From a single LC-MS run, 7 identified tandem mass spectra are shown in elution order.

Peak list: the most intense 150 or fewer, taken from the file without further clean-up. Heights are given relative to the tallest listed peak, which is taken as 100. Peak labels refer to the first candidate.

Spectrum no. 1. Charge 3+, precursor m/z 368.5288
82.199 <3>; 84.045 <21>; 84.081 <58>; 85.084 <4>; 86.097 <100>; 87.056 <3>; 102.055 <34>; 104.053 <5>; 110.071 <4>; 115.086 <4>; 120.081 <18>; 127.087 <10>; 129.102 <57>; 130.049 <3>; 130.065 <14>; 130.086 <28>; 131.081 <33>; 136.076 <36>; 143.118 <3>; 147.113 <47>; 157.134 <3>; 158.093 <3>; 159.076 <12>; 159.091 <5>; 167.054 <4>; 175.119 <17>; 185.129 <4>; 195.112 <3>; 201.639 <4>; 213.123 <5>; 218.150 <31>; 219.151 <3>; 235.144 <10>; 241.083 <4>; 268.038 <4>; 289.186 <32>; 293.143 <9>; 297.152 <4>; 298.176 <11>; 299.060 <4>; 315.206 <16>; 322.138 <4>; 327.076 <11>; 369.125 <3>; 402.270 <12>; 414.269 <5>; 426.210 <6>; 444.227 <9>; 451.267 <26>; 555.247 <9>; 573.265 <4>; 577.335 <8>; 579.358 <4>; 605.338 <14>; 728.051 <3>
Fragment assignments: y1 +K at 147.113, y2 +A at 218.150, y3 +A at 289.186, y4 +L at 402.270, y4 2+ at 201.639, b2 2+ +KW at 158.093, b3 +E at 444.227, b4 +E at 573.265, y1-H2O at 129.102, y1-NH3 at 130.086, b3-H2O at 426.210, E-H2O immonium at 84.045, K-NH3 immonium at 84.081, L/I immonium at 86.097, E immonium at 102.055, W immonium at 159.091, K-NH3 immonium iso1 at 85.084, y2 iso1 at 219.151
Best hit: KWEEELAAK 99%

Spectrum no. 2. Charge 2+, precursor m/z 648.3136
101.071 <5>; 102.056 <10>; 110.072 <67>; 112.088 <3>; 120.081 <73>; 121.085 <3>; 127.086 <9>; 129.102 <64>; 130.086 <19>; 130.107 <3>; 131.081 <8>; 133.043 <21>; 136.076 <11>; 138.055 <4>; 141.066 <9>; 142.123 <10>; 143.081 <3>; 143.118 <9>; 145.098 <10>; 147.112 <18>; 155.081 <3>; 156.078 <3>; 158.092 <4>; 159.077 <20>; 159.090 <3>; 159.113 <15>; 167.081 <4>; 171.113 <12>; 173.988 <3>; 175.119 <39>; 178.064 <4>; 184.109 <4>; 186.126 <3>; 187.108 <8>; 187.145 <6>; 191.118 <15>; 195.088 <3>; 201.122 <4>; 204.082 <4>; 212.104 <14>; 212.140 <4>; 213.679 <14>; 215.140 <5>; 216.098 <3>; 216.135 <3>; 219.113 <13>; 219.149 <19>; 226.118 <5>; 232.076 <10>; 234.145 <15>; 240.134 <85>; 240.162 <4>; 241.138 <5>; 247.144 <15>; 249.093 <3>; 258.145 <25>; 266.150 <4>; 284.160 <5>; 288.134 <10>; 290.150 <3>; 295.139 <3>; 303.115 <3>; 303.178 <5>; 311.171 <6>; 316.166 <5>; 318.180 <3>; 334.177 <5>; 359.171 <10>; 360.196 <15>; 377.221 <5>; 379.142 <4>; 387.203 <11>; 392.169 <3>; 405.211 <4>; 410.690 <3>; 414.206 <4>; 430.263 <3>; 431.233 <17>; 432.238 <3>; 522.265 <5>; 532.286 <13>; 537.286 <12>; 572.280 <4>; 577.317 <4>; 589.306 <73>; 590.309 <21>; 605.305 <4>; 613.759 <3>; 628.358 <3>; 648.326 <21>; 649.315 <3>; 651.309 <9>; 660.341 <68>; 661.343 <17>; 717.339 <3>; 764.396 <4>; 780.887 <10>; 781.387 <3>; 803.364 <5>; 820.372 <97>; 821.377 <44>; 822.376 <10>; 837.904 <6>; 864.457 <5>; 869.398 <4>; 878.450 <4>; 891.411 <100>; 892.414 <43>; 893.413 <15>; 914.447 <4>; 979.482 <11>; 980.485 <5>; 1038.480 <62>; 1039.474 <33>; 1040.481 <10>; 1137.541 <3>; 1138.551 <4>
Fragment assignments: y1 +R at 175.119, y2 +Q at 303.178, y3 +G at 360.196, y4 +A at 431.233, y5 +T at 532.286, y6 +G at 589.306, y7 +A at 660.341, y8 +C(+57.02) at 820.372, y8 2+ at 410.690, y9 +A at 891.411, y10 +F at 1038.480, y11 +V at 1137.541, b2 +AS at 159.077, b3 +V at 258.145, b4 +F at 405.211, y1-NH3 at 158.092, y4-NH3 at 414.206, y6-NH3 at 572.280, b2-H2O at 141.066, b3-H2O at 240.134, b4-H2O at 387.203, a2 at 131.081, a4 at 377.221, internal-SV-CO at 159.113, internal-SV at 187.108, internal-FA-CO at 191.118, internal-AC(+57.02)-CO at 204.082, internal-FA at 219.113, internal-VF-CO at 219.149, internal-AC(+57.02) at 232.076, internal-VF at 247.144, internal-SVF-H2O at 316.166, internal-VFA at 318.180, internal-SVF at 334.177, internal-FAC(+57.02) at 379.142, Q immonium at 101.071, R-NH3 immonium at 112.088, F immonium at 120.081, C(cam) immonium at 133.043, F immonium iso1 at 121.085, b3-H2O iso1 at 241.138, y4 iso1 at 432.238, y6 iso1 at 590.309, y7 iso1 at 661.343, y8 iso1 at 821.377, y8 iso2 at 822.376, y9 iso1 at 892.414, y9 iso2 at 893.413, y10 iso1 at 1039.474, y10 iso2 at 1040.481, y11 iso1 at 1138.551
Best hit: ASVFAC(+57.02)AGTAGQR 99%

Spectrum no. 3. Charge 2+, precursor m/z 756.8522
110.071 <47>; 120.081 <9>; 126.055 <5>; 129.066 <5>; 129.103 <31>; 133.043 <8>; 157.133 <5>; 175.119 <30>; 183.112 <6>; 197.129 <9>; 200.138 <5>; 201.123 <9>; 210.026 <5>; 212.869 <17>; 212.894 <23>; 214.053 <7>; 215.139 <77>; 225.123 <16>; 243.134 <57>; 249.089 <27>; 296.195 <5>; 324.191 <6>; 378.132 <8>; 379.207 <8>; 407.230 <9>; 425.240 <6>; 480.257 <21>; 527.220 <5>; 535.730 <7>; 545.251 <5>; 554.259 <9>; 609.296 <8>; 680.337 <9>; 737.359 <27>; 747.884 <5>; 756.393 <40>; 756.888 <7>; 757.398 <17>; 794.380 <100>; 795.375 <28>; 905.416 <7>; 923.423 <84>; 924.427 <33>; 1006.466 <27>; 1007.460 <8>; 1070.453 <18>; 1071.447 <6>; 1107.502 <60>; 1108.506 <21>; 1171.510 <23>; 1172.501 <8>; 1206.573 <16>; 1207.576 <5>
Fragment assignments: y1 +R at 175.119, y3 +GF at 379.207, y4 +T at 480.257, y5 +E at 609.296, y6 +A at 680.337, y7 +G at 737.359, y8 +G at 794.380, y9 +E at 923.423, y10 +M(+15.99) at 1070.453, y10 2+ at 535.730, y11 +T at 1171.510, b2 +EL at 243.134, y9-H2O at 905.416, y10-NH3 2+ at 527.220, y11-CH4SO at 1107.502, y12-CH4SO at 1206.573, b2-H2O at 225.123, b3-H2O at 324.191, b4-H2O at 425.240, a2 at 215.139, internal-GA at 129.066, internal-VT-H2O at 183.112, internal-VT at 201.123, internal-TM(+15.99) at 249.089, internal-TM(+15.99)E at 378.132, F immonium at 120.081, y9 iso1 at 924.427, y10 iso1 at 1071.447, y11-CH4SO iso1 at 1108.506, y12-CH4SO iso1 at 1207.576
Best hit: ELVTM(+15.99)EGGAETGFR 99%

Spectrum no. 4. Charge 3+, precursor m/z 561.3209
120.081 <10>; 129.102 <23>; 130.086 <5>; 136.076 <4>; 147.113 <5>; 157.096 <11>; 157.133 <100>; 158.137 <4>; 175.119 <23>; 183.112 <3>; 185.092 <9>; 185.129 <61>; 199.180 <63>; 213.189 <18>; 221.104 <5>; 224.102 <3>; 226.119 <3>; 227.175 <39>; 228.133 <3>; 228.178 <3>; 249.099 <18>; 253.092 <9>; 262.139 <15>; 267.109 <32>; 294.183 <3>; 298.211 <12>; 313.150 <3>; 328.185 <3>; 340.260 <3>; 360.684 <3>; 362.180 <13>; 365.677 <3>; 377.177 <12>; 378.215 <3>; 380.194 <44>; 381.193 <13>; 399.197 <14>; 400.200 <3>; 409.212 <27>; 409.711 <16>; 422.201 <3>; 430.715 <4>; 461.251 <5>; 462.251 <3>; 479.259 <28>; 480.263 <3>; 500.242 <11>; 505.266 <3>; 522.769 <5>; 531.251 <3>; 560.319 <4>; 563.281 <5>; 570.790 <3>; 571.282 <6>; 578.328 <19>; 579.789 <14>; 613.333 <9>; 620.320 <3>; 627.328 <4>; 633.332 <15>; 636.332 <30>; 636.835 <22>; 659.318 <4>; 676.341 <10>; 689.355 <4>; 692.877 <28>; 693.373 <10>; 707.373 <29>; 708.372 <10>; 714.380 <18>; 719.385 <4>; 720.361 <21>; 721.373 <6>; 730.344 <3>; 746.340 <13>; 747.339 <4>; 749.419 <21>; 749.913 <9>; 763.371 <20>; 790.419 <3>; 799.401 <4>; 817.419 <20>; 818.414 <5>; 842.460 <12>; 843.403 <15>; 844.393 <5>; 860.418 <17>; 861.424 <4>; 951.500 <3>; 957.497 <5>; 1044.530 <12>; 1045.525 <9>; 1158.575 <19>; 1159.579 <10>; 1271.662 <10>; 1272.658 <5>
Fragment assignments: y1 +K at 147.113, y2 +D at 262.139, y3 +H at 399.197, y4 +T at 500.242, y5 +L at 613.333, y6 +T at 714.380, y7 +K at 842.460, y8 +D at 957.497, y8 2+ at 479.259, y9 +S at 1044.530, y9 2+ at 522.769, y10 +N at 1158.575, y10 2+ at 579.789, y11 +L at 1271.662, y11 2+ at 636.332, y12 2+ +L at 692.877, y12 3+ at 462.251, y13 2+ +L at 749.419, b2 +AL at 185.129, b3 +L at 298.211, y1-H2O at 129.102, y1-NH3 at 130.086, y10-H2O 2+ at 570.790, y10-NH3 2+ at 571.282, y11-H2O 2+ at 627.328, a2 at 157.133, internal-LL-CO at 199.180, internal-LL at 227.175, internal-LN at 228.133, internal-HD at 253.092, internal-LLL at 340.260, a2 iso1 at 158.137, internal-LL iso1 at 228.178, y3 iso1 at 400.200, y11 2+ iso1 at 636.835, y12 2+ iso1 at 693.373, y9 iso1 at 1045.525, y10 iso1 at 1159.579, y11 iso1 at 1272.658
Best hit: ALLLLNSDKTLTHDK 99%

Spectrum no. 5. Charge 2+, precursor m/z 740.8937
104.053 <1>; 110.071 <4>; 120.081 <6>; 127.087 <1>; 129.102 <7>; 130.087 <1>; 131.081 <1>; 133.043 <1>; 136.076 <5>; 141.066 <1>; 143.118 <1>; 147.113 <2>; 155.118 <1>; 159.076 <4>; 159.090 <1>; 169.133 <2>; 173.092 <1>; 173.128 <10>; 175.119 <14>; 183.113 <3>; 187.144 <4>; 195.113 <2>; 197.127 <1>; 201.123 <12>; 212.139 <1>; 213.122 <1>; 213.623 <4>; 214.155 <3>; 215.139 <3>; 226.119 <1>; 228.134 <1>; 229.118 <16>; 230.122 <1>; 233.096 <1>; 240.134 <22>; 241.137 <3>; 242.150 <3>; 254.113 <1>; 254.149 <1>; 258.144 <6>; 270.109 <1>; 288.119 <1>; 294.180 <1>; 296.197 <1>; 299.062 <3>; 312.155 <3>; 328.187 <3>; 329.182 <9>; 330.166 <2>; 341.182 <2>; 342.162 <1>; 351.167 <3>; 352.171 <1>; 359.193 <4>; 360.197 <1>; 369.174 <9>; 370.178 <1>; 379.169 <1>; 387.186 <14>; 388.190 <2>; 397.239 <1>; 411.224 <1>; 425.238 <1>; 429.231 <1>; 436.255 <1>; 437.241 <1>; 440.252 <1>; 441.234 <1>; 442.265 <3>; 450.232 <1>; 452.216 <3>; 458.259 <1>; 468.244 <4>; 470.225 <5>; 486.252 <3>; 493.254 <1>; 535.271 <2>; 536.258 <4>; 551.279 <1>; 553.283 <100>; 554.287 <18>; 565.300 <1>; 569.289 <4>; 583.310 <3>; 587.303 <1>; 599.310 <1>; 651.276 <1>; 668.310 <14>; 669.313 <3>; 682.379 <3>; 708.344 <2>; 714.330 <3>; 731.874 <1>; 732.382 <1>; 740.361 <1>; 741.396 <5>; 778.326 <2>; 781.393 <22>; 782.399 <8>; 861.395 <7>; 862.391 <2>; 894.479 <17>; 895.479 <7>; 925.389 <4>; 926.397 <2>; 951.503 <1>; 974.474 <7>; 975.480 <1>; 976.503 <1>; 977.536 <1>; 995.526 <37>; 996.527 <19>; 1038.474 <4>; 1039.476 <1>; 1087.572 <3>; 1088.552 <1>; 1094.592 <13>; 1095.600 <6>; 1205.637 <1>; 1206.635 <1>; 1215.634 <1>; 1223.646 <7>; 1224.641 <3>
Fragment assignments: y1 +R at 175.119, y5 at 553.283, y6 +D at 668.310, y7 +L at 781.393, y8 +I at 894.479, y9 +T at 995.526, y10 +V at 1094.592, y11 +E at 1223.646, b2 +GT at 159.076, b3 +V at 258.144, b4 +E at 387.186, b5 +V at 486.252, b6 +T at 587.303, y5-H2O at 535.271, y5-NH3 at 536.258, b2-H2O at 141.066, b3-H2O at 240.134, b4-H2O at 369.174, b5-H2O at 468.244, b6-H2O at 569.289, b7-H2O at 682.379, a2 at 131.081, a4 at 359.193, a5 at 458.259, internal-TV-CO at 173.128, internal-TV-H2O at 183.113, internal-TI-CO at 187.144, internal-TI-H2O at 197.127, internal-TV at 201.123, internal-TI at 215.139, internal-VE at 229.118, internal-TVE-H2O at 312.155, internal-VEV at 328.187, internal-TVE at 330.166, internal-PSGH at 379.169, internal-TVEV at 429.231, H immonium at 110.071, internal-VE iso1 at 230.122, b3-H2O iso1 at 241.137, a4 iso1 at 360.197, b4-H2O iso1 at 370.178, b4 iso1 at 388.190, y5 iso1 at 554.287, y6 iso1 at 669.313, y7 iso1 at 782.399, y8 iso1 at 895.479, y9 iso1 at 996.527, y10 iso1 at 1095.600, y11 iso1 at 1224.641
Best hit: GTVEVTILDPSGHR 99%

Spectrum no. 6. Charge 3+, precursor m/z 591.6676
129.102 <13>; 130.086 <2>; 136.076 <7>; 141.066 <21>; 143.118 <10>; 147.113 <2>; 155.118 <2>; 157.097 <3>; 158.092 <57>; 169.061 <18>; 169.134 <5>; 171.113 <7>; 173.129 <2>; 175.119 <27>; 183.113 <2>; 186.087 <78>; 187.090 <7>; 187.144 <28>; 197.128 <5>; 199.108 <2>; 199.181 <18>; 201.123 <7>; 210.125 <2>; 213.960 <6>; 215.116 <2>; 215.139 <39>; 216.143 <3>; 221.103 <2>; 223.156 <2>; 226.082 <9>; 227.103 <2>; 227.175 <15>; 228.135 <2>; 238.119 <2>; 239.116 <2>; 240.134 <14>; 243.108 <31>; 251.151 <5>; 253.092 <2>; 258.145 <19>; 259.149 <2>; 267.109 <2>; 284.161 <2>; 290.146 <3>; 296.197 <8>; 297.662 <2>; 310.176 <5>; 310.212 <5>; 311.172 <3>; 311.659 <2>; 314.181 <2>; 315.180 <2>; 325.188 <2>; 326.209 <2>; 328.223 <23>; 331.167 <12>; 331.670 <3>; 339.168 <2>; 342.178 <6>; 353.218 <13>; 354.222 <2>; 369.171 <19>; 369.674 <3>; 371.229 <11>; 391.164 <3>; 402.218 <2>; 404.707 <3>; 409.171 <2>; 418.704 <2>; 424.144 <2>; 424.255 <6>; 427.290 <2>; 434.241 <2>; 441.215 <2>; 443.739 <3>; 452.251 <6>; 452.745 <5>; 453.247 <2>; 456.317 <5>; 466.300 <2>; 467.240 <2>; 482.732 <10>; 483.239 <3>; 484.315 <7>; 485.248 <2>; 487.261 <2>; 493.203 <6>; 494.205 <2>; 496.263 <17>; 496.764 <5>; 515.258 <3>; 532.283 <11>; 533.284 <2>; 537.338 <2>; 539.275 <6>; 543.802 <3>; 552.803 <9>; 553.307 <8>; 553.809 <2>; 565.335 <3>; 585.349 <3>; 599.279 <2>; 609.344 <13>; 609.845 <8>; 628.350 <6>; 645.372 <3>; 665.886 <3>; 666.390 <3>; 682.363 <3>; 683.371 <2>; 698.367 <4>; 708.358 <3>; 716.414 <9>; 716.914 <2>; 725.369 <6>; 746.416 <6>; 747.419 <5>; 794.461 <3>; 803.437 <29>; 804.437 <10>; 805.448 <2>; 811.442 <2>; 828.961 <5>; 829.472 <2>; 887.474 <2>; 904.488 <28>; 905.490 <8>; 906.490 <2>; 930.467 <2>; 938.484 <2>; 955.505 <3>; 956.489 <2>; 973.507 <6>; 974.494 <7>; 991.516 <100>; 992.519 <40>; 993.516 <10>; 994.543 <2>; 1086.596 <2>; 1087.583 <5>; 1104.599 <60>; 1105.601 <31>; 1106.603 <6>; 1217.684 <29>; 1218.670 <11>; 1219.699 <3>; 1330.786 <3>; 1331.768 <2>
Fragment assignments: y1 +R at 175.119, y2 +D at 290.146, y4 +NK at 532.283, y5 +L at 645.372, y6 +T at 746.416, y7 +G at 803.437, y7 2+ at 402.218, y8 +T at 904.488, y8 2+ at 452.745, y9 +S at 991.516, y9 2+ at 496.263, y10 +I at 1104.599, y10 2+ at 552.803, y11 +L at 1217.684, y11 2+ at 609.344, y12 2+ +L at 665.886, y13 2+ +T at 716.414, y15 2+ +GV at 794.461, b2 +NA at 186.087, b3 +G at 243.108, b4 +V at 342.178, y4-NH3 at 515.258, y5-H2O 2+ at 314.181, y8-H2O 2+ at 443.739, y9-H2O at 973.507, y9-NH3 at 974.494, y9-H2O 2+ at 487.261, y10-H2O at 1086.596, y10-NH3 at 1087.583, y10-H2O 2+ at 543.802, b2-NH3 at 169.061, b3-NH3 at 226.082, a2 at 158.092, a3 at 215.116, internal-GV-CO at 129.102, internal-GV at 157.097, internal-VT-CO at 173.129, internal-VT-H2O at 183.113, internal-TL-CO at 187.144, internal-TL-H2O at 197.128, internal-LL-CO at 199.181, internal-VT at 201.123, internal-TL at 215.139, internal-LL at 227.175, internal-LN at 228.135, internal-GVT-H2O at 240.134, internal-GVT at 258.145, internal-TLL-H2O at 310.212, internal-TLL at 328.223, internal-GVTL at 371.229, internal-VTLL at 427.290, b2 iso1 at 187.090, internal-TL iso1 at 216.143, internal-GVT iso1 at 259.149, y8 2+ iso1 at 453.247, y9 2+ iso1 at 496.764, y4 iso1 at 533.284, y10 2+ iso1 at 553.307, y10 2+ iso2 at 553.809, y11 2+ iso1 at 609.845, y12 2+ iso1 at 666.390, y13 2+ iso1 at 716.914, y6 iso1 at 747.419, y7 iso1 at 804.437, y8 iso1 at 905.490, y8 iso2 at 906.490, y9 iso1 at 992.519, y9 iso2 at 993.516, y10 iso1 at 1105.601, y10 iso2 at 1106.603
Best hit: NAGVTLLISTGTLNKDR 99%

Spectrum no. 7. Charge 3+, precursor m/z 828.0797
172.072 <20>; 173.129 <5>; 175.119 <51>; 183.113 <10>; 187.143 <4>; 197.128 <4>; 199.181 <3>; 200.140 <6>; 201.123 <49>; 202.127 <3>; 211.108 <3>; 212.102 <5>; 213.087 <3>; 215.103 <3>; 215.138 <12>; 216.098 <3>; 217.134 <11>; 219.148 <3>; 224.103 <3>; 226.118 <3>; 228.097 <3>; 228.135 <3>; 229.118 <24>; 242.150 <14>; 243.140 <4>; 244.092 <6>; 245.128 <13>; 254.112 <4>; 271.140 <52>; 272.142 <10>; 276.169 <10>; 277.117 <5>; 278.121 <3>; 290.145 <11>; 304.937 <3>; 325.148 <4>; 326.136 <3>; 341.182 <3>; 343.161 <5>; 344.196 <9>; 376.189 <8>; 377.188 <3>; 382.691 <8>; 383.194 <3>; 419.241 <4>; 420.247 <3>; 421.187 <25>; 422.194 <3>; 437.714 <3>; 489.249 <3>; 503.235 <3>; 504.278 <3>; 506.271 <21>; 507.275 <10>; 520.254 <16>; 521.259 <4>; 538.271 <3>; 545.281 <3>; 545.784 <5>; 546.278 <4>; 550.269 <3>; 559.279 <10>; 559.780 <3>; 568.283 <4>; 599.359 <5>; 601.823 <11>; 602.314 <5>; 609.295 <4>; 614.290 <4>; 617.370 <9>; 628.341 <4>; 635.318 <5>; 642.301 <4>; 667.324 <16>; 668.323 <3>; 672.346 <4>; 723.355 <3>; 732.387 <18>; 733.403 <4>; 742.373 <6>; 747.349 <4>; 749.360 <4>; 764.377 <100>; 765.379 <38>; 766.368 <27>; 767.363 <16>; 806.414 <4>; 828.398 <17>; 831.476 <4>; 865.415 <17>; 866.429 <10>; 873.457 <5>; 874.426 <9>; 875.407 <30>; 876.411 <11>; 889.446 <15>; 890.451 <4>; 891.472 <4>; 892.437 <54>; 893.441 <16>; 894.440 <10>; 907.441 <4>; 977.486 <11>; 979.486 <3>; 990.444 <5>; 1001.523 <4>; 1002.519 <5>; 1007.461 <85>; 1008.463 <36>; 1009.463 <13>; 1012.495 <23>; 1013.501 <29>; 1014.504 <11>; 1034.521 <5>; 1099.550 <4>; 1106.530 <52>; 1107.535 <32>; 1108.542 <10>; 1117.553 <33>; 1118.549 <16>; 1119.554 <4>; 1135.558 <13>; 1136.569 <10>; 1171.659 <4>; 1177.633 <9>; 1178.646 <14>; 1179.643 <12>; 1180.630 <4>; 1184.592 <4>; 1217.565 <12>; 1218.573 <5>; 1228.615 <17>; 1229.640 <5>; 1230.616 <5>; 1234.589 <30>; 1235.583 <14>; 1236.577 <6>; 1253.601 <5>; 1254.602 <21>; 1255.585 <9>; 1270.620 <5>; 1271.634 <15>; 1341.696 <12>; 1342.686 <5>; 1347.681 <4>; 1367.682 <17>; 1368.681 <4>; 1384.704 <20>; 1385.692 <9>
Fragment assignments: y1 +R at 175.119, y2 +D at 290.145, y3 +M at 421.187, y4 +V at 520.254, y5 +F at 667.324, y6 +P at 764.377, y6 2+ at 382.691, y7 +Q at 892.437, y8 +D at 1007.461, y9 +V at 1106.530, y10 +Q at 1234.589, y11 +L at 1347.681, b2 +DL at 229.118, b3 +F at 376.189, b4 +K at 504.278, b5 +L at 617.370, b6 +D at 732.387, b9 +TGS at 977.486, b9 2+ at 489.249, b10 +G at 1034.521, b11 +T at 1135.558, b11 2+ at 568.283, y6-NH3 at 747.349, y7-H2O at 874.426, y7-NH3 at 875.407, y7-H2O 2+ at 437.714, y8-NH3 at 990.444, y10-NH3 at 1217.565, b2-H2O at 211.108, b5-H2O at 599.359, b11-H2O at 1117.553, b11-H2O 2+ at 559.279, a2 at 201.123, internal-TL-CO at 187.143, internal-TL-H2O at 197.128, internal-QV-CO at 200.140, internal-VD at 215.103, internal-TL at 215.138, internal-DQ-CO at 216.098, internal-PF-CO at 217.134, internal-QP at 226.118, internal-QV at 228.135, internal-LQ at 242.150, internal-DQ at 244.092, internal-PF at 245.128, internal-FK at 276.169, internal-QVD at 343.161, internal-PFV at 344.196, a2 iso1 at 202.127, y6 2+ iso1 at 383.194, y3 iso1 at 422.194, y4 iso1 at 521.259, b11-H2O 2+ iso1 at 559.780, y5 iso1 at 668.323, y6 iso1 at 765.379, y7-NH3 iso1 at 876.411, y7 iso1 at 893.441, y7 iso2 at 894.440, y8 iso1 at 1008.463, y8 iso2 at 1009.463, y9 iso1 at 1107.535, y9 iso2 at 1108.542, b11-H2O iso1 at 1118.549, b11-H2O iso2 at 1119.554, b11 iso1 at 1136.569, y10-NH3 iso1 at 1218.573, y10 iso1 at 1235.583, y10 iso2 at 1236.577
Best hit: DLFKLDTGSGTLQVDQPFVMDR 99%

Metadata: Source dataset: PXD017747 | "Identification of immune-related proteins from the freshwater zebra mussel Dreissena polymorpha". The material is from Dreissena polymorpha. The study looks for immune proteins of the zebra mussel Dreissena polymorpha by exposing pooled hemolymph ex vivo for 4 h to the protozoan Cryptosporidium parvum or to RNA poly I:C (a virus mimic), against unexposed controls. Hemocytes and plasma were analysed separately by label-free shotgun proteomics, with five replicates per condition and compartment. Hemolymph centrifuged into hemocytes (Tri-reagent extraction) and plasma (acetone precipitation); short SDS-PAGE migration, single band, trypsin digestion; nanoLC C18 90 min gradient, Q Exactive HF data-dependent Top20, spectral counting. Cleaved with trypsin. Instrument: Q Exactive HF.